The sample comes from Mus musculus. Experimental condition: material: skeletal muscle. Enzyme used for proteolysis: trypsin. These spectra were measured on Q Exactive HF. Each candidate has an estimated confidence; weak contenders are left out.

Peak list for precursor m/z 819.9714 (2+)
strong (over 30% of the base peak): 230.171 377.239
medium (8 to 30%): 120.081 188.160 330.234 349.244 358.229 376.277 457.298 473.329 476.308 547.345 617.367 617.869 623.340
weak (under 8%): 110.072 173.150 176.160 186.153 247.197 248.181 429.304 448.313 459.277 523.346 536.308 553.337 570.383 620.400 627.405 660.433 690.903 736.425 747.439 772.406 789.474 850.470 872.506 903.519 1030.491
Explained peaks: [(376.277, "y1"), (536.308, "y2"), (623.340, "y3"), (736.425, "y4"), (850.470, "y5"), (377.239, "b1"), (476.308, "b2"), (547.345, "b3"), (660.433, "b4"), (789.474, "b5"), (903.519, "b6"), (349.244, "a1"), (448.313, "a2"), (120.081, "immonium F"), (230.171, "whole tag")]
Plausible peptides:
1) (+229.16)-FVALENISC(+57.02)K(+229.16) (99%)
Chemical formula: C68[13C]8H125N15[15N]2O20S | Calculated mass: 1637.9217 Da | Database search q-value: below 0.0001 | From protein: Nuclear protein localization protein 4 homolog (Nploc4, P60670) | Residues: 180-189 | Species: Mus musculus | Neutral mass: 1637.928 Da | Residues whose order the peaks leave open: none
Likely also present: (+229.16)-QVIGTGSFFPK(+229.16) (2+), giving b2 457.298, y2 473.329, b3 570.383, y3 620.400, b4 627.405, b7 872.506